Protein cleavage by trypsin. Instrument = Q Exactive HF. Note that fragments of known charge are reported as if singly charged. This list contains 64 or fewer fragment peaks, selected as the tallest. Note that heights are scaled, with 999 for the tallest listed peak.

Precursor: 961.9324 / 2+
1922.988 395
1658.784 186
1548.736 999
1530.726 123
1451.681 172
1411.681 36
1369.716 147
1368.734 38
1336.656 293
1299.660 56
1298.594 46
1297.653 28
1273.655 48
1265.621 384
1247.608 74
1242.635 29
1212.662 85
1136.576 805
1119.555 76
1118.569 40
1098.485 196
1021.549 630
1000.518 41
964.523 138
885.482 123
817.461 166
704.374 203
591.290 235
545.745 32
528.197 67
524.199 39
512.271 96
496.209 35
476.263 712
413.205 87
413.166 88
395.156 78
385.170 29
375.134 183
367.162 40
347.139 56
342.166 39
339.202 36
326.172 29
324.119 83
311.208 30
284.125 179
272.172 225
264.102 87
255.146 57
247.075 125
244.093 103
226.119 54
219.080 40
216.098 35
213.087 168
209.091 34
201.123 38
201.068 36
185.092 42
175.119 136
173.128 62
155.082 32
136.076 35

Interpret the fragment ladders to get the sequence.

The precursor's neutral mass is 1921.850 Da, given m/z 961.9324 and charge 2+.

Reading the y ions from the C-terminus, with water plus a proton (19.018) as the start:
y1 175.119: +156.101 = R
y2 272.172: +97.053 = P
y4 476.263: +204.091 = a gap that could be F + G
y5 591.290: +115.027 = D
y6 704.374: +113.084 = L/I
y7 817.461: +113.087 = L/I
y8 964.523: +147.062 = F
y9 1021.549: +57.026 = G
y10 1136.576: +115.027 = a gap consistent with D
y11 1265.621: +129.045 = E
y12 1336.656: +71.035 = A
y13 1451.681: +115.025 = D
y14 1548.736: +97.055 = P
Beyond the last y ion, up to the whole peptide (MH+): 374.12 = a gap, not read here

b series, reading in from the N-terminus, initial value a proton (1.007):
b2 247.075: +246.068 = a gap that could be D + M
b3 375.134: +128.059 = Q

Sequence with mass gaps: [gap 246.068]QPDAE[gap 115.027]GFLLD[gap 204.091]PR. L stands for leucine or isoleucine, which have the same mass.

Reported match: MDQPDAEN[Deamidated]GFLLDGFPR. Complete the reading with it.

- MD: calculated 246.067, observed 246.068
- N[Deamidated]: calculated 115.027, observed 115.027
- GF: calculated 204.090, observed 204.091
Calculated mass 1921.852 Da; observed 1921.850 Da.

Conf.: 0.99
Annotation:
175.119: y1
185.092: internal PD-CO
213.087: internal PD
216.098: internal DQ-CO
219.080: a2
226.119: internal QP
244.093: internal DQ
247.075: b2
255.146: y2-NH3
272.172: y2
284.125: internal PDA
347.139: a3
375.134: b3
413.166: internal PDAE
476.263: y4
528.197: internal PDAEN[Deamidated]
591.290: y5
704.374: y6
817.461: y7
964.523: y8
1021.549: y9
1118.569: y10-H2O
1119.555: y10-NH3
1136.576: y10
1247.608: y11-H2O
1265.621: y11
1336.656: y12
1451.681: y13
1530.726: y14-H2O
1548.736: y14
1658.784: y15-H2O